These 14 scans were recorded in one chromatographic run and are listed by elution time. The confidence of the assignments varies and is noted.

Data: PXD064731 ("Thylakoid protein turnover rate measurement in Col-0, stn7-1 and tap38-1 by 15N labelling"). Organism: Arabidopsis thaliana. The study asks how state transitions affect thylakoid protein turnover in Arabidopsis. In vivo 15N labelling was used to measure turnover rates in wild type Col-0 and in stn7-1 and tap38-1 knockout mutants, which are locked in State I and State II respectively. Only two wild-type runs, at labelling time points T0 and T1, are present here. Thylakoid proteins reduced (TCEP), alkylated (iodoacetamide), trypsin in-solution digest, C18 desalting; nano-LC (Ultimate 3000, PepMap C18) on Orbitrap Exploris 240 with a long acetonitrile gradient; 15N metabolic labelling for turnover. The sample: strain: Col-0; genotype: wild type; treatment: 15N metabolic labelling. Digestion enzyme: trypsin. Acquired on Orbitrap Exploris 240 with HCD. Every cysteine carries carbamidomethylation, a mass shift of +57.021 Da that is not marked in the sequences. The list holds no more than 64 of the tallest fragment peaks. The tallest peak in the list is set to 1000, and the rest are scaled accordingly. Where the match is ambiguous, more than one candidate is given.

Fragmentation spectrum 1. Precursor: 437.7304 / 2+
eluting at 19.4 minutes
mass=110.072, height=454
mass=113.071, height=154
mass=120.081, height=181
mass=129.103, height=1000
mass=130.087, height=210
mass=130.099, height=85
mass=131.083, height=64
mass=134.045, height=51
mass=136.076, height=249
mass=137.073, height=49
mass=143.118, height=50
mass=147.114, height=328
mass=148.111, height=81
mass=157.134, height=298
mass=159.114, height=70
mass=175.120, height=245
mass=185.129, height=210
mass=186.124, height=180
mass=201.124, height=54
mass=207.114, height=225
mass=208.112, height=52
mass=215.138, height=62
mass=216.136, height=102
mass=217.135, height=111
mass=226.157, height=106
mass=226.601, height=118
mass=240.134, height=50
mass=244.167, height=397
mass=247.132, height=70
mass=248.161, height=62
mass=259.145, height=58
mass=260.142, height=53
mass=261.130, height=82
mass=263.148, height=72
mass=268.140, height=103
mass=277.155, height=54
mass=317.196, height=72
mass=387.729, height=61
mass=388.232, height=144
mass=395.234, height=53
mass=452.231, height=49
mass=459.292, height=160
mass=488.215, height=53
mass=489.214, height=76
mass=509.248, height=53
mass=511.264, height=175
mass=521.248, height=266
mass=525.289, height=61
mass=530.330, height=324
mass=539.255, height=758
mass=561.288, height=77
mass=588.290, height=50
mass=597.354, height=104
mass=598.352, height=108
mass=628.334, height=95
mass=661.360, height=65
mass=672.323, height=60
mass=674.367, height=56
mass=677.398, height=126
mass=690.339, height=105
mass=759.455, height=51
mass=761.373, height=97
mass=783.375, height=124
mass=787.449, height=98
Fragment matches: 134.045 y1 +D, 247.132 y2 +L, 561.288 y5 +EGK, 690.339 y6 +E, 761.373 y7 +A, 185.129 b2 +LA, 628.334 b6, 208.112 y4-NH3(2+), 672.323 y6-H2O, 157.134 a2
Best hit: LAEEGKLD
Confidence in the match: favoured, 75%
Also possible: nothing close

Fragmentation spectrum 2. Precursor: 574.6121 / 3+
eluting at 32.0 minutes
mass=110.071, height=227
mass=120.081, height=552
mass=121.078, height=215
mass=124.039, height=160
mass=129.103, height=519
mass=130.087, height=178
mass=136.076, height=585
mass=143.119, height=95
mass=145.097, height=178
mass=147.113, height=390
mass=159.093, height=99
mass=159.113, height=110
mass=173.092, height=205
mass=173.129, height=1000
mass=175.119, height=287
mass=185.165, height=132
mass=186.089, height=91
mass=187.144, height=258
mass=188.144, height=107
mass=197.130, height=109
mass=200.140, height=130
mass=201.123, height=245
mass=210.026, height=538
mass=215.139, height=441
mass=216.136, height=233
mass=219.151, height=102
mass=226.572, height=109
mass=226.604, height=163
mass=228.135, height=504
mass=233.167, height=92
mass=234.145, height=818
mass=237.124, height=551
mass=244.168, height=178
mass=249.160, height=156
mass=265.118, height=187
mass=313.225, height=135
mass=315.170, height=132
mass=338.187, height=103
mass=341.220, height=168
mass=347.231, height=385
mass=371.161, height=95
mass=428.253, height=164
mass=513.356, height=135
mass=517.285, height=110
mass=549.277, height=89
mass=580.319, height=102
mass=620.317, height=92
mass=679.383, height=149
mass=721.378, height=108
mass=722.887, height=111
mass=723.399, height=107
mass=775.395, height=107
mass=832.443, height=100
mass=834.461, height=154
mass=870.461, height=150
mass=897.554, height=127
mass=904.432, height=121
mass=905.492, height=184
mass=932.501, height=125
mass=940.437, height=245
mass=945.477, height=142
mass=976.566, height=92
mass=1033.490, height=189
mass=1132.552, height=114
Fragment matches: 175.119 y1 +R, 775.395 y6, 904.432 y7 +E, 1033.490 y8 +E, 1132.552 y9 +V, 201.123 b2 +SI, 173.129 a2, 110.071 H immonium, 136.076 Y immonium
Best hit: SISDSVVEEYSVHNR at M+1
Confidence in the match: favoured, 70%
Also possible: nothing close

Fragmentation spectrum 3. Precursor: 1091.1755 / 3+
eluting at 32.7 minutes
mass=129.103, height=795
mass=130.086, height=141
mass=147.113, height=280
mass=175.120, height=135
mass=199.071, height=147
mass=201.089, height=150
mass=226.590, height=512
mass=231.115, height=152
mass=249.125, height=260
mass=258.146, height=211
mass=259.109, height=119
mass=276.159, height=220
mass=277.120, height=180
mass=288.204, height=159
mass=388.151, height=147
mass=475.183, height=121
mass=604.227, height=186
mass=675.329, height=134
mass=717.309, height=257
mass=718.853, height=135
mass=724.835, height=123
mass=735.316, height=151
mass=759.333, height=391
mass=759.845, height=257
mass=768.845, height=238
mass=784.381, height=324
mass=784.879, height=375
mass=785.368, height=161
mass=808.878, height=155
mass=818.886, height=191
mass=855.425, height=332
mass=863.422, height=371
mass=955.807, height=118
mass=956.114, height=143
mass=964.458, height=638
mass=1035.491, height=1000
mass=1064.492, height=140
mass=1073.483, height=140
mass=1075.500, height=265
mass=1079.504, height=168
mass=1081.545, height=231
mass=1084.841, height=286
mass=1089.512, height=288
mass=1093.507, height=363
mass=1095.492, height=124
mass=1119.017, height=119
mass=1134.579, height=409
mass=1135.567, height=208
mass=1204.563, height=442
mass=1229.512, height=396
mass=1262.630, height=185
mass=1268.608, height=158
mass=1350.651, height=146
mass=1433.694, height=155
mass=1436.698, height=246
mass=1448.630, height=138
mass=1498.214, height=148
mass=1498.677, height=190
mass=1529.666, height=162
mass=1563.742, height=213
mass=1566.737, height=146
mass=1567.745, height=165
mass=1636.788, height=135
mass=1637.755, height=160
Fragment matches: 147.113 y1 +K, 276.159 y2 +E, 1035.491 y9, 1134.579 y10 +V, 1262.630 y11 +Q, 675.329 y12(2+) +S, 1436.698 y13 +S, 718.853 y13(2+), 1636.788 y15 +AE, 818.886 y15(2+), 1089.512 y20(2+), 1268.608 y23(2+) +KTE, 277.120 b2 +EF, 735.316 b6, 863.422 b7 +K, 964.458 b8 +T, 1093.507 b9 +E, 1448.630 b12 +PEE, 724.835 b12(2+), 1204.563 b22(2+), 1433.694 b26(2+), 1498.214 b27(2+) +E, 129.103 y1-H2O, 130.086 y1-NH3, 258.146 y2-H2O, 259.109 b2-H2O, 388.151 b3-H2O, 475.183 b4-H2O, 604.227 b5-H2O, 717.309 b6-H2O, 1075.500 b9-H2O, 759.333 b13-H2O(2+), 759.845 b13-NH3(2+), 808.878 b14-H2O(2+), 249.125 a2, 1084.841 prec-H2O(3+), 201.089 internal AE
Best hit: EFESELKTEPEESVAESSQVATSNKEEEK at M+1
Confidence in the match: secure, 99%
Also possible: nothing close

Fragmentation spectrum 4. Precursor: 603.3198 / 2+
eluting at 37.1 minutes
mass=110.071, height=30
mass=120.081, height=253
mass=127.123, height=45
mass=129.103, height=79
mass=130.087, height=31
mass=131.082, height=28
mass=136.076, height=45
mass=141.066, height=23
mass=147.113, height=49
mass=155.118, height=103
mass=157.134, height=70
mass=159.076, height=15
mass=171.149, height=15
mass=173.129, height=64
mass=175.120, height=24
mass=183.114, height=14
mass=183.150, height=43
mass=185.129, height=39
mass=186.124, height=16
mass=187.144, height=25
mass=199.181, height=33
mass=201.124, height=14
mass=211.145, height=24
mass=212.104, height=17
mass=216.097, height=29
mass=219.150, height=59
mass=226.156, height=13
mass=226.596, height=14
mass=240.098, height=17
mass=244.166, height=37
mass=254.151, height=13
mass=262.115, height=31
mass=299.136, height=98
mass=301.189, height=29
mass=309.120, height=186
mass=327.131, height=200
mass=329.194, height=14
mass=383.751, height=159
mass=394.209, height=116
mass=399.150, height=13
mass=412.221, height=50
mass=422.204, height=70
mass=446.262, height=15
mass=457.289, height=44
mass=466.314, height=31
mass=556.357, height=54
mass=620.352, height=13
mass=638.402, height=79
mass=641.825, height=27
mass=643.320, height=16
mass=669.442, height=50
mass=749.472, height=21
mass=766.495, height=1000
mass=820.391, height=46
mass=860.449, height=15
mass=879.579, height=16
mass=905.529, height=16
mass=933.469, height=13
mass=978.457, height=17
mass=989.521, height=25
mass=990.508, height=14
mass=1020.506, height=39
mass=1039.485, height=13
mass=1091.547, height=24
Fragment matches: 147.113 y1 +K, 446.262 y4 +ALD, 820.391 y7 +DCV, 933.469 y8 +I, 1020.506 y9 +S, 1091.547 y10 +A, 185.129 b2 +LA, 129.103 y1-H2O, 130.087 y1-NH3, 254.151 b3-H2O, 157.134 a2, 244.166 a3
Best hit: LASIDCVALDK at M+1
Confidence in the match: probable, 90%
Also possible: nothing close

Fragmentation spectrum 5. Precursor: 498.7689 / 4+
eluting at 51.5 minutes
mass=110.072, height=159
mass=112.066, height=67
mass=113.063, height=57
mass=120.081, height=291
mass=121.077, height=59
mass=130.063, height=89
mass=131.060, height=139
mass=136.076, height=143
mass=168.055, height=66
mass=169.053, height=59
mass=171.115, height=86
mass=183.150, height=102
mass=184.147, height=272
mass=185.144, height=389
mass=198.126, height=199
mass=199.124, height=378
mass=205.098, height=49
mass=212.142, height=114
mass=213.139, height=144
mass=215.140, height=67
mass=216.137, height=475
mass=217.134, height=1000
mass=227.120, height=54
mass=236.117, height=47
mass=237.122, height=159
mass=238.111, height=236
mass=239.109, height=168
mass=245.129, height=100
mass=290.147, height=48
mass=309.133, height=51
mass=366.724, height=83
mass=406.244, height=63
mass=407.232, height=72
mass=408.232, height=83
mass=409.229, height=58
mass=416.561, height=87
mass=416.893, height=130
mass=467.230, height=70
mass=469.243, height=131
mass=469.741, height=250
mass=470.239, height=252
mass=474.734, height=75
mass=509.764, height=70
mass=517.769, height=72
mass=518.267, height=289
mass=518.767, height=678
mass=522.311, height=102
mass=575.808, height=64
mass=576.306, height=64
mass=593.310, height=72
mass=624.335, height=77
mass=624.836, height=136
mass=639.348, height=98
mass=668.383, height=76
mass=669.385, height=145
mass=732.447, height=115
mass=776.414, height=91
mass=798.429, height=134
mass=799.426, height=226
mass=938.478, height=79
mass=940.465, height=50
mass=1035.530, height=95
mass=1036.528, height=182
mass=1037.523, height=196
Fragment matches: -
Best hit: none found

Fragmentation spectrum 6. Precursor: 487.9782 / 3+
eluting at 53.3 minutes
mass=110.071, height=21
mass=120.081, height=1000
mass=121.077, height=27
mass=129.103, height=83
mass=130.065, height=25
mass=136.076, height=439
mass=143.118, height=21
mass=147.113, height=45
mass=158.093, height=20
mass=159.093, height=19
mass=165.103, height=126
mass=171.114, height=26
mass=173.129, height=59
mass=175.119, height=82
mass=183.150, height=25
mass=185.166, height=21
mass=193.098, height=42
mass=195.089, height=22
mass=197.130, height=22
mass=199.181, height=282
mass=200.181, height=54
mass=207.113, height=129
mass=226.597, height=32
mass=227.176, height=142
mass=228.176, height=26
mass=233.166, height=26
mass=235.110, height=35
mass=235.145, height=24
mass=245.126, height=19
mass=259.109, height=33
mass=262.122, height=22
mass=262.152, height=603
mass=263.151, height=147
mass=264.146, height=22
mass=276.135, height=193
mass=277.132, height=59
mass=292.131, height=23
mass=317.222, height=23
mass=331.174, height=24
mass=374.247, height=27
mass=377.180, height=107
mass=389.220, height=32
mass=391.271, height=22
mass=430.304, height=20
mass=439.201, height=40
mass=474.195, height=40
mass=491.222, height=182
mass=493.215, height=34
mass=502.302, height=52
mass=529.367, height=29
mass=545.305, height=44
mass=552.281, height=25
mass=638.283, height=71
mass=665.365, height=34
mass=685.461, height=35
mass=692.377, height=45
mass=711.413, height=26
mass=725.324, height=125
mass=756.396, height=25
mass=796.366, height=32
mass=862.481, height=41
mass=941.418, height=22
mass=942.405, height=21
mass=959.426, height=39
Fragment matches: 147.113 y1 +K, 317.222 y3 +GL, 430.304 y4 +L, 529.367 y5 +V, 685.461 y7 +GV, 129.103 y1-H2O, 173.129 a2, 110.071 H immonium
Best hit: TVGHIIGVGVVLGLK
Confidence in the match: uncertain, 60%
Also possible: nothing close

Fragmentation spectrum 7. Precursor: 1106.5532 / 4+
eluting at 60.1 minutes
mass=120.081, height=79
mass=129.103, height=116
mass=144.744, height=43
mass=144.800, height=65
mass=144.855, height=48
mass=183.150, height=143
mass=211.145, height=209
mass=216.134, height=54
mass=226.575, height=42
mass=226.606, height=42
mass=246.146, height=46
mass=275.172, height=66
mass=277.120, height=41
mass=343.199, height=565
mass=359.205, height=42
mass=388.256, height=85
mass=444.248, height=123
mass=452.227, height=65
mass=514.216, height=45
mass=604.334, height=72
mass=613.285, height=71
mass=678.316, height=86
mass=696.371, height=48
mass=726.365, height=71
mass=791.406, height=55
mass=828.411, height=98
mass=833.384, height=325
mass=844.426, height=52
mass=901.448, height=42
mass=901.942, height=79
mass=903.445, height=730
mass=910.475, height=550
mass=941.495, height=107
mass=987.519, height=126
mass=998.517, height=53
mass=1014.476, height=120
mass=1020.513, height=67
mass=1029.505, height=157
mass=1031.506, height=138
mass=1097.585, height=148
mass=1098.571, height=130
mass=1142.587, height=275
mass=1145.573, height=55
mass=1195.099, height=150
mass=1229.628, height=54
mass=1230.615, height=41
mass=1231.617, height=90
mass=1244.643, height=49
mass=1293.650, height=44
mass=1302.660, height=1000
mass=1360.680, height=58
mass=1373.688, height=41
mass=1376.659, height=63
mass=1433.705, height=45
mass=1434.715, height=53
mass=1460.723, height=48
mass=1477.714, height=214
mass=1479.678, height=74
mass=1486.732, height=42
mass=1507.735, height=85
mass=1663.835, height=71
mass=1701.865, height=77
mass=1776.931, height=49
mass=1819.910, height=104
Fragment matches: 275.172 y2 +VR(cit), 388.256 y3 +L, 1097.585 y20(2+), 211.145 b2 +IP, 1031.506 b9, 1029.505 b17(2+), 183.150 a2, 120.081 F immonium
Best hit: IPTMWGPFTAYCYRSILDGIEHIAMVKGEIGDGQDILVR(cit)
Confidence in the match: outside chance, 35%
Also possible: nothing close

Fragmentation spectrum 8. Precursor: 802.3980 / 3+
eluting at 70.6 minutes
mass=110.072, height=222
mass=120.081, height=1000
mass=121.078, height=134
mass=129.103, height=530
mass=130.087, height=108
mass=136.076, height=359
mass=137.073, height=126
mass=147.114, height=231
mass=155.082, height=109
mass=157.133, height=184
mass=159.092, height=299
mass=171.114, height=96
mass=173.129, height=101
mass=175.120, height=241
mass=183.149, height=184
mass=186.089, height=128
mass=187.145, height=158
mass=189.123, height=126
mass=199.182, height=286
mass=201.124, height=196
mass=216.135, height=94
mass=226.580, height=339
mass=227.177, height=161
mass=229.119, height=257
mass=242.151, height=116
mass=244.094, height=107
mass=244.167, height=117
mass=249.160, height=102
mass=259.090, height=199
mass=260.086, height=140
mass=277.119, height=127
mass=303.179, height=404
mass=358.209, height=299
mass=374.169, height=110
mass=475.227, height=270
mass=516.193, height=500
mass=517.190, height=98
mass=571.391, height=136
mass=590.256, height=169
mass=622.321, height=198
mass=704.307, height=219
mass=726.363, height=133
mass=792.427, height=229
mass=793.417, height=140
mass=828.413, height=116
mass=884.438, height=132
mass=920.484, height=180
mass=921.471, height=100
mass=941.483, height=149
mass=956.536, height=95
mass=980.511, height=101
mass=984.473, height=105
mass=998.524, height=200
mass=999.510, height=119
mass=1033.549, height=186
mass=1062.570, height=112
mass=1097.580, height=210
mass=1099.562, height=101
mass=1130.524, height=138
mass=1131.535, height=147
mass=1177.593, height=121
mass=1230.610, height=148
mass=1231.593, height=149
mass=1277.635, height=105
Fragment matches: 189.123 y2 +LG, 704.307 y7, 216.135 b2 +SK, 828.413 b8, 941.483 b9 +I, 998.524 b10 +G, 1097.580 b11 +V, 171.114 y2-H2O, 980.511 b10-H2O, 120.081 F immonium
Best hit: SKPETGEVIGVFESLQPSDTDLG
Confidence in the match: probable, 90%
Also possible: nothing close

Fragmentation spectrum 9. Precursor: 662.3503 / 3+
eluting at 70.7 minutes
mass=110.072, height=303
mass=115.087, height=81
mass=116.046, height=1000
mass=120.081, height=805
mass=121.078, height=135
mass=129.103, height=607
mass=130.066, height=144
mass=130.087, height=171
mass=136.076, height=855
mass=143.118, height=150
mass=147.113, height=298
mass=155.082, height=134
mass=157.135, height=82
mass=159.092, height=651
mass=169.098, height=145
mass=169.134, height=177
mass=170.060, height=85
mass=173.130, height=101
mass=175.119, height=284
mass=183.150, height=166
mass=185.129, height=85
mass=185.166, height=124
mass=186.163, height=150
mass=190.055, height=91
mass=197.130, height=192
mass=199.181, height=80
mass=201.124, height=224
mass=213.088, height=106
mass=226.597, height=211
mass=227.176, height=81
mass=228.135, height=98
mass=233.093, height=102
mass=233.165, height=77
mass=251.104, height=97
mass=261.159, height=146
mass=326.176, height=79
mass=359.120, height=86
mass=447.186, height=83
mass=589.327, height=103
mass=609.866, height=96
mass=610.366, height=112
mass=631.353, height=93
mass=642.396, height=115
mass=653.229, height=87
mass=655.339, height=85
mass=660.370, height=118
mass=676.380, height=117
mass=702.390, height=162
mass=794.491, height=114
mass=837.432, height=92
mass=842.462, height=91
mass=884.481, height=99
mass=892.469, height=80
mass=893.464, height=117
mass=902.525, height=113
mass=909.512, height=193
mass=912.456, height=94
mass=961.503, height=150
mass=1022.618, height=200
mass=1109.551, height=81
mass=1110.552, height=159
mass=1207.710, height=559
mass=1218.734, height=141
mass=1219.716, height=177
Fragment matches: 147.113 y1 +K, 794.491 y7, 909.512 y8 +D, 1022.618 y9 +L, 1218.734 y11 +PV, 609.866 y11(2+), 653.229 b5, 129.103 y1-H2O, 130.087 y1-NH3, 251.104 a2, 359.120 internal DEN, 110.072 H immonium, 136.076 Y immonium, 610.366 y11(2+) iso1
Best hit: YDENMLPVLDGLNLHIK at M+1
Confidence in the match: probable, 90%
Also possible: nothing close

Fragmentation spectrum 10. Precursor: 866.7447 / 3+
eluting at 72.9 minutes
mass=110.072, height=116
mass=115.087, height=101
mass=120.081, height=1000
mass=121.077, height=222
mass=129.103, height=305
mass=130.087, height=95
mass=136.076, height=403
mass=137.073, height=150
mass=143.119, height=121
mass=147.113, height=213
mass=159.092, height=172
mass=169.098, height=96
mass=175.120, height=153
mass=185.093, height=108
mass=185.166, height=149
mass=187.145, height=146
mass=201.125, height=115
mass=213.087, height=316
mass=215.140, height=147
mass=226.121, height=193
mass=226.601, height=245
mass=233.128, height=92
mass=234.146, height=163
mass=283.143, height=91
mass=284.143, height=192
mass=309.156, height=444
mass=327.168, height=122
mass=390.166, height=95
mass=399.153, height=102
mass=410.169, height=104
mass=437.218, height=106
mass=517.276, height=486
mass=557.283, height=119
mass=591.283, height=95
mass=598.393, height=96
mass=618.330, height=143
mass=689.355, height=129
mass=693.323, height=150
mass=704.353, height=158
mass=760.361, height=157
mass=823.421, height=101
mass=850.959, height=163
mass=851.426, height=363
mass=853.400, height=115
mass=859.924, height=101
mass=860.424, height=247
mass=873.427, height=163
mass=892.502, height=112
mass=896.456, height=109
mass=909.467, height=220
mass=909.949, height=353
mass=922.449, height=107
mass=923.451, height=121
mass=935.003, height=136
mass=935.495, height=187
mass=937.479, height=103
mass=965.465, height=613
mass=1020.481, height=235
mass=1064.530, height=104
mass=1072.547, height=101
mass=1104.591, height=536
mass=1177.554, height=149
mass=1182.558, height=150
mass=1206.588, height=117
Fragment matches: 147.113 y1 +K, 234.146 y2 +S, 517.276 y4 +PW, 618.330 y5 +T, 689.355 y6 +A, 1020.481 y8 +EW(ox), 1206.588 y10 +SV, 557.283 b4, 704.353 b5 +F, 851.426 b6 +F, 965.465 b7 +N, 1177.554 b9 +PD, 129.103 y1-H2O, 130.087 y1-NH3, 873.427 y7-H2O, 437.218 y7-H2O(2+), 823.421 a6, 410.169 internal DFF, 120.081 F immonium, 159.092 W immonium
Best hit: RWVDFFNPDSQSVEW(ox)ATPWSK
Confidence in the match: favoured, 75%
Also possible: nothing close

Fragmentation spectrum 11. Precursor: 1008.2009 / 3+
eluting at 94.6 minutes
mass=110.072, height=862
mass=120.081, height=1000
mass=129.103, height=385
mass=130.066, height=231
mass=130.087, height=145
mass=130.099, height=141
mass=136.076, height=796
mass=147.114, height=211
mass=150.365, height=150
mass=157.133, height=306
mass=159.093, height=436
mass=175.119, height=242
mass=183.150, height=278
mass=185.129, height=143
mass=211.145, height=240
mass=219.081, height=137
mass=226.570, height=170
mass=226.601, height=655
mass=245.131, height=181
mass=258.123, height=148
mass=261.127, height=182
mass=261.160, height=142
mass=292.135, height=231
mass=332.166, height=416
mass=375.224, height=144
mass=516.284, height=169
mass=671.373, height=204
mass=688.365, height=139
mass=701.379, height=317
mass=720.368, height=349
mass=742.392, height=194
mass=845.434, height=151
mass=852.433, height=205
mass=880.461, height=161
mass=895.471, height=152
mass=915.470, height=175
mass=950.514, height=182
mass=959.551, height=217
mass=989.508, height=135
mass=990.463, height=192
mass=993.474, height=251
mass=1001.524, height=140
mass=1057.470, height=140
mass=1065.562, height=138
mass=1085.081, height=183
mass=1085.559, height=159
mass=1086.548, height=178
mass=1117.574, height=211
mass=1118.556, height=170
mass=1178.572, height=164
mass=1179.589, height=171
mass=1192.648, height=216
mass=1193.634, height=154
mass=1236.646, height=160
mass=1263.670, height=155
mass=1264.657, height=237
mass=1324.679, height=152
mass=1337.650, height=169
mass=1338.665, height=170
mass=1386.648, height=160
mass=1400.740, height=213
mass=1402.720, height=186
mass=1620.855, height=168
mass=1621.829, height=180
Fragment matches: 147.114 y1 +K, 375.224 y3 +VE, 950.514 y8, 1192.648 y10 +LE, 1263.670 y11 +A, 1400.740 y12 +H, 1085.081 y20(2+), 185.129 b2 +AL, 852.433 b8, 1337.650 b13, 1620.855 b16 +ALV, 1117.574 b21(2+), 129.103 y1-H2O, 130.087 y1-NH3, 130.066 y2-NH3(2+), 671.373 y6-NH3, 1193.634 y22-NH3(2+), 1118.556 b11-NH3, 157.133 a2, 1001.524 prec-H2O(3+), 110.072 H immonium, 120.081 F immonium, 136.076 Y immonium, 1338.665 b13 iso1
Best hit: ALTQFGPHPVSSDALVHALEYVLAEVEK at M+2
Confidence in the match: probable, 90%
Also possible: nothing close

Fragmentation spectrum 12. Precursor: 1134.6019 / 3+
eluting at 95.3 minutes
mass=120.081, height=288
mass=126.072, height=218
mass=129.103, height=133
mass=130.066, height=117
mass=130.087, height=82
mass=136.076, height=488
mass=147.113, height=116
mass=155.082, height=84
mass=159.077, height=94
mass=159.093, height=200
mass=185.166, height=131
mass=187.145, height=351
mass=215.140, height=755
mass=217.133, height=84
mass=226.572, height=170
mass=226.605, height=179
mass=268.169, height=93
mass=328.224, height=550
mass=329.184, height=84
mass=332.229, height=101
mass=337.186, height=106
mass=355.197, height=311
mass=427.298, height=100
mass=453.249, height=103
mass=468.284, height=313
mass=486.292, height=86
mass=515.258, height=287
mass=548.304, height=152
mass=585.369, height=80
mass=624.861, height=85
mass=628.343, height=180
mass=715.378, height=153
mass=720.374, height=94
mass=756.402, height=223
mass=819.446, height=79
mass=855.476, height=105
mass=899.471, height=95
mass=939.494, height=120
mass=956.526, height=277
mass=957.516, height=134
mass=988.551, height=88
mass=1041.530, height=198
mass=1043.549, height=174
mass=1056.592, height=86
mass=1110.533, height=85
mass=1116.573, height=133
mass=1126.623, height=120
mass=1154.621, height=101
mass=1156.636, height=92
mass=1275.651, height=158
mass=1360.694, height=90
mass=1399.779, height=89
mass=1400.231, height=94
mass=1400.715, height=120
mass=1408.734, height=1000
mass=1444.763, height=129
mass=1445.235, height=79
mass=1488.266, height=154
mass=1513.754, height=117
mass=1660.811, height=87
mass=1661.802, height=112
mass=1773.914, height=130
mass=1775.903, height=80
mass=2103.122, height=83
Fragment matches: 147.113 y1 +K, 332.229 y3 +GK, 1041.530 y9, 1154.621 y10 +L, 628.343 y11(2+) +T, 1513.754 y13 +EE, 1660.811 y14 +F, 1773.914 y15 +L, 1275.651 y23(2+), 1360.694 y25(2+) +GL, 1488.266 y28(2+) +SAP, 215.140 b2 +TL, 328.224 b3 +L, 427.298 b4 +V, 585.369 b6 +SA, 1444.763 b15, 129.103 y1-H2O, 130.087 y1-NH3, 1400.231 y26-H2O(2+), 1400.715 y26-NH3(2+), 187.145 a2, 268.169 internal PGL, 329.184 internal SGAI, 120.081 F immonium, 136.076 Y immonium, 1661.802 y14 iso1
Best hit: TLLVSAPGLGQ(deam)YVSGAILFEETLYQSTTEGKK
Confidence in the match: favoured, 65%
Also possible: TLLVSAPGLGQYVSGAILFEETLYQSTTEGKK at M+1 (outside chance, 10%)

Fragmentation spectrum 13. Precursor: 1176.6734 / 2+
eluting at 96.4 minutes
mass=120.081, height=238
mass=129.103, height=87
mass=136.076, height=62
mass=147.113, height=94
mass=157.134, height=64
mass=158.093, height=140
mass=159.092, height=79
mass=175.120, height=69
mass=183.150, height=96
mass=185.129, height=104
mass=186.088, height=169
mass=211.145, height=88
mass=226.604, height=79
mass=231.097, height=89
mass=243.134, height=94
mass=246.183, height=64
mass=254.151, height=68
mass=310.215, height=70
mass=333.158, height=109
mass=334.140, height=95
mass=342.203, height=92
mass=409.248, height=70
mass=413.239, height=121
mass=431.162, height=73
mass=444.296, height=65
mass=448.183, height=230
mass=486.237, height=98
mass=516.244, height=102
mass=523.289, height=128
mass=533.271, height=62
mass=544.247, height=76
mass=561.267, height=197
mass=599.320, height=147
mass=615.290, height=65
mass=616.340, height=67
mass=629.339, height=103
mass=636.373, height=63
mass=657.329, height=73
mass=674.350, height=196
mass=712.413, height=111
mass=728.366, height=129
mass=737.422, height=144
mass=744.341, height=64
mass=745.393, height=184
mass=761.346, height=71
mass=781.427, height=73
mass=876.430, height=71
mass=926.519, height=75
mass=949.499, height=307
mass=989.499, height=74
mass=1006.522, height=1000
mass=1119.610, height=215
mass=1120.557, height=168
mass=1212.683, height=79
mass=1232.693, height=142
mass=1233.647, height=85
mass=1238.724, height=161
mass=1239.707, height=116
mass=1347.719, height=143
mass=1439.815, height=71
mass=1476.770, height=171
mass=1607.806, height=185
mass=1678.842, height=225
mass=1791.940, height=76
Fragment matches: 926.519 y9, 1212.683 y12 +ASK, 1439.815 y14 +NI, 185.129 b2 +AL, 413.239 b4 +LD, 599.320 b5 +W, 712.413 b6 +L, 231.097 y2-H2O, 781.427 b7-H2O, 157.134 a2, 159.092 W immonium
Best hit: ALLDWLSINIASKPASPIVLET at M+1
Confidence in the match: probable, 90%
Also possible: nothing close

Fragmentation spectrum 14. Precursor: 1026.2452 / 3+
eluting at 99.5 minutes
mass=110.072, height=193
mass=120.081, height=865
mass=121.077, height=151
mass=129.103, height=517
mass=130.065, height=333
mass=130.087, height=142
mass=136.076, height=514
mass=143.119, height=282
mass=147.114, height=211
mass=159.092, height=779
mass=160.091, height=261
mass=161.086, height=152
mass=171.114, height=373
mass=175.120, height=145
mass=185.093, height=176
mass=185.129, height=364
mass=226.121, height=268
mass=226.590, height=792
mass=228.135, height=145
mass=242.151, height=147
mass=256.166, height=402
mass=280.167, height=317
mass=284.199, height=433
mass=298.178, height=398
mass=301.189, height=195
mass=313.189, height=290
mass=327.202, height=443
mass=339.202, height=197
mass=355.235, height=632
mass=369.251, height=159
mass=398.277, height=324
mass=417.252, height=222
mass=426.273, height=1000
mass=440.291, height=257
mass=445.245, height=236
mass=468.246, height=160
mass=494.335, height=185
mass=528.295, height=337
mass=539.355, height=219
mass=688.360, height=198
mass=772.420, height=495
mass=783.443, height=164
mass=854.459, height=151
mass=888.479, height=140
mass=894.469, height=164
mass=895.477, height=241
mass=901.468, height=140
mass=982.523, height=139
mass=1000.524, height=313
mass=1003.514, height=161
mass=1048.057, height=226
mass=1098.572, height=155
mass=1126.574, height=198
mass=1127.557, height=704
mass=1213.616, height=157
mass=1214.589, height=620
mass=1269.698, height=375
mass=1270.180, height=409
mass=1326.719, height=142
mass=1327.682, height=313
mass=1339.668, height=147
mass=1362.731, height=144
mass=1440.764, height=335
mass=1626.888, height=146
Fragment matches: 147.114 y1 +K, 528.295 y4 +PHF, 772.420 y6 +PF, 901.468 y7 +E, 1127.557 y9 +PQ(deam), 1214.589 y10 +S, 1327.682 y11 +L, 1440.764 y12 +L, 171.114 b2 +AV, 284.199 b3 +L, 355.235 b4 +A, 426.273 b5 +A, 539.355 b6 +L, 129.103 y1-H2O, 130.087 y1-NH3, 143.119 a2, 398.277 a5, 256.166 internal LAA, 280.167 internal LPS-H2O, 298.178 internal LPS, 339.202 internal PQI, 369.251 internal LAAL, 445.245 internal PSIF, 468.246 internal PQIE, 110.072 H immonium, 120.081 F immonium
Best hit: AVLAALPSIFPQIESVLLSPQ(deam)EPFPHFK
Confidence in the match: probable, 85%
Also possible: nothing close